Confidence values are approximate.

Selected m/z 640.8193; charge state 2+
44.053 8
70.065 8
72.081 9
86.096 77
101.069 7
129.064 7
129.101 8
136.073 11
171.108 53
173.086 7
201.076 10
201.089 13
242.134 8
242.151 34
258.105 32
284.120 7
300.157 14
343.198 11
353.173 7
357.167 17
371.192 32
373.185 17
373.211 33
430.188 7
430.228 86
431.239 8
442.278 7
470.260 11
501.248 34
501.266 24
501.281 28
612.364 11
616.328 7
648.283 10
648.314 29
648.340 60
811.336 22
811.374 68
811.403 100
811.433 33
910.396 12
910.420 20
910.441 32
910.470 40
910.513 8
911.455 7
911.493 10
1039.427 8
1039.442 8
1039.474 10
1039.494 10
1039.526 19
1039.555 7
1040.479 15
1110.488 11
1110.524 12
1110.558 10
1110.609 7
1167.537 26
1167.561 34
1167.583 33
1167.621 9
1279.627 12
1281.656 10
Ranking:
1) LGAEVYFAGPEK, 0.99
Mods: none
Formula: C60H89N13O18
Precursor error: -16.2 ppm
Matched intensity: 56%
Backbone bonds with an ion: 9 of 11
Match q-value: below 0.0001
Species: Limosilactobacillus reuteri
Fragment matches: y3 = 373.211; y4 = 430.228; y5 = 501.266; y6 = 648.340; y7 = 811.403; y8 = 910.470; y9 = 1039.494; y10 = 1110.558; y11 = 1167.561; b2 = 171.108; b3 = 242.151; b4 = 371.192; b5 = 470.260; y1-H2O = 129.101; b4-H2O = 353.173; a4 = 343.198; GA-CO internal = 101.069; GA internal = 129.064; AE internal = 201.089; GAE internal = 258.105; GPE internal = 284.120; AEV internal = 300.157; FAGP internal = 373.185; imm(P) = 70.065; imm(V) = 72.081; imm(L/I) = 86.096; imm(Y) = 136.073

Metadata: The study characterizes membrane vesicles shed by Lactobacillus species and compares the protein content of purified vesicles with that of the producing cell pellets. Vesicles and pellets were harvested at 60 h from anaerobic MRS cultures in biological triplicate and analysed by shotgun proteomics. Cells removed by repeated centrifugation and 0.45 µm filtration; vesicles pelleted by ultracentrifugation. Pellets lysed by pressure in n-propanol/ammonium bicarbonate; pressure-cycling trypsin digestion; C18 nano-LC 180 min gradient, TripleTOF 5600 data-dependent MS/MS. Conditions of this sample: organism: Lactobacillus reuteri; strain: ATCC 23272; material: cell pellet; time: 60 h growth; medium: MRS broth, anaerobic. Proteolysis: trypsin. The measurements were made on TripleTOF 5600.